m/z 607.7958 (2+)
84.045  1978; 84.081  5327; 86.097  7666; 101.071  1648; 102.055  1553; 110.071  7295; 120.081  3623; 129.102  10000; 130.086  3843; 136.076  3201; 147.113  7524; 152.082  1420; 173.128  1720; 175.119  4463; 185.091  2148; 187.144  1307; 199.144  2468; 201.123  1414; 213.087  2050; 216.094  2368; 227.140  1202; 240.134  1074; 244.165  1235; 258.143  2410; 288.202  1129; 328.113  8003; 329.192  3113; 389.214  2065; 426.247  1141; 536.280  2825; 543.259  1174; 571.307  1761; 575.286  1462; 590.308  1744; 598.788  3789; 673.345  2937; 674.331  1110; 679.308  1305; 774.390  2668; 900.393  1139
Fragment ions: 147.113 (y(1)+ +K), 389.214 (y(3)+ +NQ), 536.280 (y(4)+ +F), 673.345 (y(5)+ +H), 774.390 (y(6)+ +T), 213.087 (b(2)+ +(+26)-EG), 328.113 (b(3)+ +D), 679.308 (b(6)+ +LTH), 129.102 (y(1)-H2O+), 130.086 (y(1)-NH3+), 258.143 (y(2)-NH3+), 185.091 (a(2)+), 598.788 (parent-H2O++), 84.045 (imm E-H2O), 84.081 (imm K-NH3), 86.097 (imm L/I), 101.071 (imm Q), 102.055 (imm E), 110.071 (imm H), 120.081 (imm F)
Best candidate: (+26)-EGDLTHFNQK
Est. probability: 85%
Modifications: an acetaldehyde adduct on the N-terminus | Mass error: +3.5 ppm | Intensity explained: 69% | Backbone bonds with an ion: 7 of 9 | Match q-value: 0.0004 | Protein: Xanthine dehydrogenase/oxidase (Xdh, Q00519) | Protein's organism: Mus musculus | Neutral mass: 1213.577 Da | Residues whose order the peaks leave open: E1-G2, N8-Q9

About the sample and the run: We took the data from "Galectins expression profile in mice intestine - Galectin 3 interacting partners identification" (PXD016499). Organism(s): Mus musculus. Proteolysis: trypsin. Tandem mass spectra were obtained by HCD.